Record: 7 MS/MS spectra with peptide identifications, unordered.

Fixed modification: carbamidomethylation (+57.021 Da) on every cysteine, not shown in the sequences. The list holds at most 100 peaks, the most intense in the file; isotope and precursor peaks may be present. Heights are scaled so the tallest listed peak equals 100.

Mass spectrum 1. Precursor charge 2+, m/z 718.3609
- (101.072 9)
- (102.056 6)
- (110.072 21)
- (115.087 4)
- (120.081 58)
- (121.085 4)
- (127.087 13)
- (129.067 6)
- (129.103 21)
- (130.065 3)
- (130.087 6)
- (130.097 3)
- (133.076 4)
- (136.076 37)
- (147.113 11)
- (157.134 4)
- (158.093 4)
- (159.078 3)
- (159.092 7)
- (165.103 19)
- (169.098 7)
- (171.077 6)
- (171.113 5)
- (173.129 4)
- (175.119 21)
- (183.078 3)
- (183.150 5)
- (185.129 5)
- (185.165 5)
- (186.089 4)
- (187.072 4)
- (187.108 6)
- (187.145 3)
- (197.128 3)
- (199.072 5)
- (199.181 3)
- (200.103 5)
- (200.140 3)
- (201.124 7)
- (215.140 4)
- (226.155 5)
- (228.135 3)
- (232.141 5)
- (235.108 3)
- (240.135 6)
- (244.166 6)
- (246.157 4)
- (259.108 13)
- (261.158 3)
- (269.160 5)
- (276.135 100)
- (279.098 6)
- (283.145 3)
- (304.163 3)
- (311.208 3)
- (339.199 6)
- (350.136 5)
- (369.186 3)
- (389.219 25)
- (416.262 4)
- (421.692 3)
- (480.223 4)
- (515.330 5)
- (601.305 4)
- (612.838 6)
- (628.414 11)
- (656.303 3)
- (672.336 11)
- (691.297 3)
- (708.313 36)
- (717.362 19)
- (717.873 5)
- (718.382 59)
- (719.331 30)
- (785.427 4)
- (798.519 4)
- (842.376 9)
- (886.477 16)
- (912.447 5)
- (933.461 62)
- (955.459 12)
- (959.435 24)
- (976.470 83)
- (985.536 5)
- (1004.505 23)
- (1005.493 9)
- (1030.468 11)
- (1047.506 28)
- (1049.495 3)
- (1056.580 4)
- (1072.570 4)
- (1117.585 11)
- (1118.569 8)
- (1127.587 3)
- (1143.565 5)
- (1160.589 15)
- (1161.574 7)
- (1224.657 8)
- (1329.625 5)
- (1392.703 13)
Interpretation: FQIAPK[Carbamyl]PCFER [high]
Mods: carbamylation on K6
Neutral mass: 1434.707 Da
Residues whose order the peaks leave open: F1-Q2, P5-K6, P7-F9
Explained peaks: immonium Q = 101.072, immonium E = 102.056, immonium F = 120.081, immonium F isotope = 121.085, int IA-CO = 157.134, y(1)-NH3 = 158.093, int AP = 169.098, y(1) = 175.119, int IA = 185.129, b(2)-NH3 = 259.108, int PK[Carbamyl] = 269.160, b(2) = 276.135, y(2) = 304.163, b(3) = 389.219, y(7)-NH3^2 = 480.223, y(5) = 708.313, y(7)-NH3 = 959.435, y(7) = 976.470, y(8) = 1047.506, y(9)-NH3 = 1143.565, y(9) = 1160.589

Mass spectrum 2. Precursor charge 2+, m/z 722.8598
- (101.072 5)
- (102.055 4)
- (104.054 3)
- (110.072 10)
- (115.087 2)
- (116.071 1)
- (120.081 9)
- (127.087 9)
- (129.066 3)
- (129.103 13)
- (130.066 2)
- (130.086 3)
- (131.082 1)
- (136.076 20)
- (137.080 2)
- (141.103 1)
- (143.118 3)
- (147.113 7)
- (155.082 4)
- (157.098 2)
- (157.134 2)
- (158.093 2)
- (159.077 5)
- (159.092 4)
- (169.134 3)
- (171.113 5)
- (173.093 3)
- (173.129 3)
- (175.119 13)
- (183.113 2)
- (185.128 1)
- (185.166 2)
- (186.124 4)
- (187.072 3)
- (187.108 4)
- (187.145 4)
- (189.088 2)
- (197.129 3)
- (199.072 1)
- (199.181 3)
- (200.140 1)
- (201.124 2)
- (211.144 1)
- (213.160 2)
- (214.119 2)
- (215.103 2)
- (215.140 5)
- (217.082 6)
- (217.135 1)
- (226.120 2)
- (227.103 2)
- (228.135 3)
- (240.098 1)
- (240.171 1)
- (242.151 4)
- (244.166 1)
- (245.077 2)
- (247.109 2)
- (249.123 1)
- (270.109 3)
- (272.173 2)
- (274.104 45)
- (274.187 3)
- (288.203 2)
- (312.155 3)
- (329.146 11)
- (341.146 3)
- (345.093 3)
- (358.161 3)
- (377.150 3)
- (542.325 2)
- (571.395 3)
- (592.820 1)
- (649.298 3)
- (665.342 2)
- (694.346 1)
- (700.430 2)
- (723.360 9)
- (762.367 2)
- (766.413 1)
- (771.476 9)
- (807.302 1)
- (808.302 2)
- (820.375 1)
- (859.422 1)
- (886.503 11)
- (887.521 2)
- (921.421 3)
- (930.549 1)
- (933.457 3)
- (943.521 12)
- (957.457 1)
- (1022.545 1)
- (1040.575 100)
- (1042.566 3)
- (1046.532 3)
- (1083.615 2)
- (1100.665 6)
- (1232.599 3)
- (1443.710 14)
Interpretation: SEGMPGN[Deamidated]AEAVILR [very high]
Mods: deamidation on N7
Neutral mass: 1443.705 Da
Residues whose order the peaks leave open: S1-E2, A10-I12
Explained peaks: immonium E = 102.055, immonium M = 104.054, int PG-CO = 127.087, int AV-CO = 143.118, int PG = 155.082, y(1)-NH3 = 158.093, int EG-CO = 159.077, int AV = 171.113, y(1) = 175.119, int VI-CO = 185.166, int EG = 187.072, a(2) = 189.088, b(2)-H2O = 199.072, int VI = 213.160, b(2) = 217.082, int PGN[Deamidated] = 270.109, b(3) = 274.104, y(2) = 288.203, int PGN[Deamidated]A = 341.146, y(5) = 571.395, y(6) = 700.430, y(7) = 771.476, y(8) = 886.503, y(9) = 943.521, y(10) = 1040.575

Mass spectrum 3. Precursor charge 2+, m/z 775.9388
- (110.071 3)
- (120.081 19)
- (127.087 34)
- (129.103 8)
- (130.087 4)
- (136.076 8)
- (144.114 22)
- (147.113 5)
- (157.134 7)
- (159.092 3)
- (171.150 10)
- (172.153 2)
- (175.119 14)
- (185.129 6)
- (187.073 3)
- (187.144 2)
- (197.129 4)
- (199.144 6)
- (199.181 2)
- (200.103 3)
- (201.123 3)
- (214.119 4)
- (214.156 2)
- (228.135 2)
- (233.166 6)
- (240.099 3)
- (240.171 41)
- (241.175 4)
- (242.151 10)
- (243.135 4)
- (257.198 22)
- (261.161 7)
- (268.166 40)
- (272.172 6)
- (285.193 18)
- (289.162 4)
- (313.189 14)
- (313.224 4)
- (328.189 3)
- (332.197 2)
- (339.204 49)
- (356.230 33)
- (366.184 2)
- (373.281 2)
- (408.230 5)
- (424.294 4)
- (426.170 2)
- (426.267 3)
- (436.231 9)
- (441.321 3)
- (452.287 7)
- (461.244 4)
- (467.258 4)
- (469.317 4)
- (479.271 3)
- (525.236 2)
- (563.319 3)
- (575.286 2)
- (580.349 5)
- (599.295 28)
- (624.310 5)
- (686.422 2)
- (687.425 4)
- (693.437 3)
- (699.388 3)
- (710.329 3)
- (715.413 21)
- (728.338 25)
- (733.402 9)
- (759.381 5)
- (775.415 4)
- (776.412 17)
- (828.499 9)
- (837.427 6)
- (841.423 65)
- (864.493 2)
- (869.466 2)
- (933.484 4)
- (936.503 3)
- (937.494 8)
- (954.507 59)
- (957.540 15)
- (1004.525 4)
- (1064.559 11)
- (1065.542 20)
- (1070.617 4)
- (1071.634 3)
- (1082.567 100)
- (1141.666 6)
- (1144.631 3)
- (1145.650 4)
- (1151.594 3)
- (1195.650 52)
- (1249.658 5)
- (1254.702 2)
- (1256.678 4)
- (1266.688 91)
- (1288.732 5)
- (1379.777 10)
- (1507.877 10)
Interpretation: K[Carbamyl]LAIQILEYFNR [high]
Mods: carbamylation on K1
Neutral mass: 1549.863 Da
Residues whose order the peaks leave open: none
Explained peaks: immonium F = 120.081, immonium Y = 136.076, a(1) = 144.114, int LA-CO = 157.134, y(1) = 175.119, int LA = 185.129, int IQ-CO = 214.156, int IQ = 242.151, int LE = 243.135, a(2) = 257.198, b(2)-NH3 = 268.166, b(2) = 285.193, y(2) = 289.162, int AIQ = 313.189, b(3)-NH3 = 339.204, b(3) = 356.230, y(3) = 436.231, a(4) = 441.321, b(4)-NH3 = 452.287, b(4) = 469.317, b(5)-NH3 = 580.349, y(4) = 599.295, b(6)-NH3 = 693.437, y(5)-H2O = 710.329, y(5) = 728.338, y(6) = 841.423, y(7)-H2O = 936.503, y(7) = 954.507, y(8)-H2O = 1064.559, y(8)-NH3 = 1065.542, y(8) = 1082.567, y(9) = 1195.650, y(10)-NH3 = 1249.658, y(10) = 1266.688, y(11) = 1379.777

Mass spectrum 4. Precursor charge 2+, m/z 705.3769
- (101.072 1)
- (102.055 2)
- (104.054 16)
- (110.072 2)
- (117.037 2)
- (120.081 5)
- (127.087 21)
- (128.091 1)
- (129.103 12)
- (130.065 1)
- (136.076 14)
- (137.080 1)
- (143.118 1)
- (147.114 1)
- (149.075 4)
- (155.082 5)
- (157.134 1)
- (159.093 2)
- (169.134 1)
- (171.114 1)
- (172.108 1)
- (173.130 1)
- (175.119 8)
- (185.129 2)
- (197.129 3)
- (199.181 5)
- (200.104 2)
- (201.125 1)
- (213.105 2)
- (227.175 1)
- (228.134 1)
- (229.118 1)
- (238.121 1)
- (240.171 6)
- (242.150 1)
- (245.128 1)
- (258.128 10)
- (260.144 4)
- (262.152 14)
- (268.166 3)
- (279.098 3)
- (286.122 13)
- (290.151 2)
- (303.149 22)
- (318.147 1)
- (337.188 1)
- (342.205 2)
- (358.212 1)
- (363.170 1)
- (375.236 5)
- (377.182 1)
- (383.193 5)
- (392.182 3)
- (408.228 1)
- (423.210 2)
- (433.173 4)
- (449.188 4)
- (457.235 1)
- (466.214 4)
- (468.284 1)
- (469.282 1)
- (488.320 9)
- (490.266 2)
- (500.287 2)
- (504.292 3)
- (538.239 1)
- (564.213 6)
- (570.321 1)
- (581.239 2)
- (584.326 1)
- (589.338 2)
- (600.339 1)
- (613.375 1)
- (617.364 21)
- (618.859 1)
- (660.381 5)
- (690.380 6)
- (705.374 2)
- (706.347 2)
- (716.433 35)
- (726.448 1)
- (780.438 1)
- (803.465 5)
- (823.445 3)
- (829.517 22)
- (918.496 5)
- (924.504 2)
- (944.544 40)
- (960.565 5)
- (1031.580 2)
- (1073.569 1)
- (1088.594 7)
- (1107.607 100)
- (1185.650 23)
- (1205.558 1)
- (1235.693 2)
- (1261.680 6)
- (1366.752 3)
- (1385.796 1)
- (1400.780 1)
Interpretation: MK[Carbamyl]YDIVELLSR [high]
Mods: carbamylation on K2
Neutral mass: 1408.739 Da
Residues whose order the peaks leave open: M1-K2
Explained peaks: immonium E = 102.055, immonium M = 104.054, immonium Y = 136.076, immonium Y isotope = 137.080, int LS-CO = 173.130, y(1) = 175.119, int LL-CO = 199.181, int LS = 201.125, int LL = 227.175, int DI = 229.118, y(2)-NH3 = 245.128, y(2) = 262.152, int YD = 279.098, b(2)-NH3 = 286.122, b(2) = 303.149, int IVE = 342.205, y(3)-NH3 = 358.212, y(3) = 375.236, int YDI = 392.182, b(3)-NH3 = 449.188, b(3) = 466.214, y(4) = 488.320, b(4)-NH3 = 564.213, b(4) = 581.239, y(5)-NH3 = 600.339, y(5) = 617.364, prec^2 = 705.374, y(6) = 716.433, y(7) = 829.517, y(8) = 944.544, y(9) = 1107.607, y(10)-NH3 = 1261.680

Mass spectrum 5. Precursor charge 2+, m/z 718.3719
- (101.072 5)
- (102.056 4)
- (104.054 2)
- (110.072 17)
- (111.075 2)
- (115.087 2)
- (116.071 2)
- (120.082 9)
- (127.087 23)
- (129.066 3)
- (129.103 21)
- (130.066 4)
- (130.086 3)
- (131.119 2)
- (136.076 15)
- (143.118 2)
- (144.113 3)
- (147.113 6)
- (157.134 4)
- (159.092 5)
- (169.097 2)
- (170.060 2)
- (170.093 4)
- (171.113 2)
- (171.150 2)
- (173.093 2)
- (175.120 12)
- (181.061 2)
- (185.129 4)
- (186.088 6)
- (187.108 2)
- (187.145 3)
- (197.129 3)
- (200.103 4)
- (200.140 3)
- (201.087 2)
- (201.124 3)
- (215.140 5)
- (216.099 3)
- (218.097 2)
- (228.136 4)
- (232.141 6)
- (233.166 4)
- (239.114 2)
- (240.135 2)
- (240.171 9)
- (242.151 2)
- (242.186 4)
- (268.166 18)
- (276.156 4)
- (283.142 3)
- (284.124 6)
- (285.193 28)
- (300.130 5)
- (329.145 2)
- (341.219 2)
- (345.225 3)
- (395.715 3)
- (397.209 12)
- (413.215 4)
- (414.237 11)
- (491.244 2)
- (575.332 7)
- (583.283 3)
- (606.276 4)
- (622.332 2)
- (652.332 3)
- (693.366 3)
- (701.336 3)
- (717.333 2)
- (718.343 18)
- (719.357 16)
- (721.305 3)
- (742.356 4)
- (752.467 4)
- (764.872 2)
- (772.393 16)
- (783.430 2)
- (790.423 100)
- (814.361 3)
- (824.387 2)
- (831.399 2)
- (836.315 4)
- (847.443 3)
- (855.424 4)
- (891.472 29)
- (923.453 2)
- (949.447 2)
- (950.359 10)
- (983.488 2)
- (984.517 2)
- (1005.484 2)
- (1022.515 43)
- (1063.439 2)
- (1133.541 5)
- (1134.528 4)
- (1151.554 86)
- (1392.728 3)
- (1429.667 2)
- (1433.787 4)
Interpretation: LK[Carbamyl]EMTPANYIGR [high]
Mods: carbamylation on K2
Neutral mass: 1434.729 Da
Residues whose order the peaks leave open: L1-K2, N8-Y9
Explained peaks: immonium E = 102.056, immonium M = 104.054, immonium Y = 136.076, int IG-CO = 143.118, int PA = 169.097, int IG = 171.113, y(1) = 175.120, int AN = 186.088, y(2) = 232.141, b(2)-NH3 = 268.166, int PAN = 283.142, b(2) = 285.193, y(3) = 345.225, y(7)^2 = 395.715, b(3)-NH3 = 397.209, b(3) = 414.237, y(5) = 622.332, y(6) = 693.366, y(7) = 790.423, y(8) = 891.472, y(9)-NH3 = 1005.484, y(9) = 1022.515, y(10)-H2O = 1133.541, y(10)-NH3 = 1134.528, y(10) = 1151.554

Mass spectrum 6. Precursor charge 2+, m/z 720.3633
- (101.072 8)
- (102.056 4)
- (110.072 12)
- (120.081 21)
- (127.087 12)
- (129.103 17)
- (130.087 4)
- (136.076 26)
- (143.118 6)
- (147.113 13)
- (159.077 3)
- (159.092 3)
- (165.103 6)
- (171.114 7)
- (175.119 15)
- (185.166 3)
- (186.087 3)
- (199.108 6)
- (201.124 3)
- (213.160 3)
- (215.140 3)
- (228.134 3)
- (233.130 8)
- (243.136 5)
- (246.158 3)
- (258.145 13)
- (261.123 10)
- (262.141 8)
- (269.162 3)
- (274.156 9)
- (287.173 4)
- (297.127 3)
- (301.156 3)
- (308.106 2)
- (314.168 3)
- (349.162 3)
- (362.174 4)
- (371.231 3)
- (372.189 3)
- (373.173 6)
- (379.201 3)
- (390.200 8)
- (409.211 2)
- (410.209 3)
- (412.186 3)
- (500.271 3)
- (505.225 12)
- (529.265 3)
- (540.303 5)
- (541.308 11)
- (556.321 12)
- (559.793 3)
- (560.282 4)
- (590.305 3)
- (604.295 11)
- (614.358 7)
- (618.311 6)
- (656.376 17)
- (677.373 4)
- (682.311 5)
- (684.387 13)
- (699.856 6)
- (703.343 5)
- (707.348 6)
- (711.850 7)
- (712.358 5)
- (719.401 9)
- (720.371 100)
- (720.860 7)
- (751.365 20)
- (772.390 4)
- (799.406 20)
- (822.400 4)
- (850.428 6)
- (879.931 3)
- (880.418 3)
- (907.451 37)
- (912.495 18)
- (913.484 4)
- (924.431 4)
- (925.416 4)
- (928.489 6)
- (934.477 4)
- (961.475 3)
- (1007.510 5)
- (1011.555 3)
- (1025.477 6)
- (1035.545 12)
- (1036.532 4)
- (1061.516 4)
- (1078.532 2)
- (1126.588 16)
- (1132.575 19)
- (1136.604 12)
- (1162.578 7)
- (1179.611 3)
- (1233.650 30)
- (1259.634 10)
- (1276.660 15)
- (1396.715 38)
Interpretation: YPTK[Carbamyl]GVFVDQDK [high]
Mods: carbamylation on K4
Neutral mass: 1438.712 Da
Residues whose order the peaks leave open: none
Explained peaks: immonium Q = 101.072, immonium F = 120.081, y(1)-H2O = 129.103, y(1)-NH3 = 130.087, immonium Y = 136.076, y(1) = 147.113, a(2) = 233.130, b(2) = 261.123, y(2) = 262.141, b(3) = 362.174, y(3)-H2O = 372.189, y(3)-NH3 = 373.173, y(3) = 390.200, b(7)-NH3^2 = 410.209, y(4) = 505.225, b(5) = 590.305, y(5) = 604.295, prec-NH3^2 = 711.850, prec-NH3^2 isotope = 712.358, y(6) = 751.365, y(7) = 850.428, y(8) = 907.451, y(9)-NH3 = 1061.516, y(10)-NH3 = 1162.578, y(10) = 1179.611, y(11)-NH3 = 1259.634, y(11) = 1276.660

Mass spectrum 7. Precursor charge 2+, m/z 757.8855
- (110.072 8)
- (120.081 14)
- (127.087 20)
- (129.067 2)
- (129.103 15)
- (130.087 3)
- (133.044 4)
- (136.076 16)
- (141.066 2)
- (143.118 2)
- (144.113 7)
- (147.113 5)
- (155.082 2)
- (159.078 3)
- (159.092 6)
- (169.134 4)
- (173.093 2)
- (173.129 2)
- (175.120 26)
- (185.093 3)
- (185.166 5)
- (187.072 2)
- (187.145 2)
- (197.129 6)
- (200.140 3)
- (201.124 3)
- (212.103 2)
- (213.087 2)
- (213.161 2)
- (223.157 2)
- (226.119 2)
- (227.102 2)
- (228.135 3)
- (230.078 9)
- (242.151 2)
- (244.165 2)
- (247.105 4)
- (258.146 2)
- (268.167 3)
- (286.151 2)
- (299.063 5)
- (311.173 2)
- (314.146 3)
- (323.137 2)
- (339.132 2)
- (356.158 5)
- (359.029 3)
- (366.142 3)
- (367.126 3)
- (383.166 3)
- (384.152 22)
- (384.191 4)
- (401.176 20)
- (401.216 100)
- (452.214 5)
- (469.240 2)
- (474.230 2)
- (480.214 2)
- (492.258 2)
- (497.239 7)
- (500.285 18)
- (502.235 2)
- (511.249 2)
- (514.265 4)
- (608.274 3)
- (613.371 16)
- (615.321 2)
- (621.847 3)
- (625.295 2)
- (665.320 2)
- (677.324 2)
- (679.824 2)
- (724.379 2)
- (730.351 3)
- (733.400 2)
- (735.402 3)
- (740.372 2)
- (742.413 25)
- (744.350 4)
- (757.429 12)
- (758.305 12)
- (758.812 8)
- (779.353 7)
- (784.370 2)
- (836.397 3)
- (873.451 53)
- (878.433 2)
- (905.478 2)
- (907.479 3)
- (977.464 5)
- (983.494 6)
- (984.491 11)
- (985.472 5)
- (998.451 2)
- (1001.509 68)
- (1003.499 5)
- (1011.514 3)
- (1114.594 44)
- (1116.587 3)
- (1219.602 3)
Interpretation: DNK[Carbamyl]LQMELVPER [high]
Mods: carbamylation on K3
Neutral mass: 1513.756 Da
Residues whose order the peaks leave open: D1-N2, P10-E11
Explained peaks: int VP-CO = 169.134, y(1) = 175.120, int LV-CO = 185.166, int VP = 197.129, int LV = 213.161, int PE = 227.102, b(2) = 230.078, int LQ = 242.151, y(2)-H2O = 286.151, b(3)-H2O = 383.166, b(3)-NH3 = 384.152, y(3)-NH3 = 384.191, b(3) = 401.176, y(3) = 401.216, y(8)-H2O^2 = 492.258, b(4)-NH3 = 497.239, y(4) = 500.285, int LQME = 502.235, b(4) = 514.265, y(5) = 613.371, b(5)-NH3 = 625.295, y(6) = 742.413, y(7) = 873.451, y(8)-H2O = 983.494, y(8)-NH3 = 984.491, y(8) = 1001.509, y(9) = 1114.594

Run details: Derived from Enterobacter cloacae. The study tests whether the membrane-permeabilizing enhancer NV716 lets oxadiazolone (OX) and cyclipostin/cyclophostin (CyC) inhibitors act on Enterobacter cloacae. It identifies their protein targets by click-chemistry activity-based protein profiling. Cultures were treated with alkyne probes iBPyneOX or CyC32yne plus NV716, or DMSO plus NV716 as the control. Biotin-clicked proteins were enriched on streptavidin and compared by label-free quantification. Digestion enzyme: trypsin. The experiment used Q Exactive Plus as its mass spectrometer. These are deconvoluted peaks, so an ion of higher charge, the precursor included, can appear at its 1+ m/z.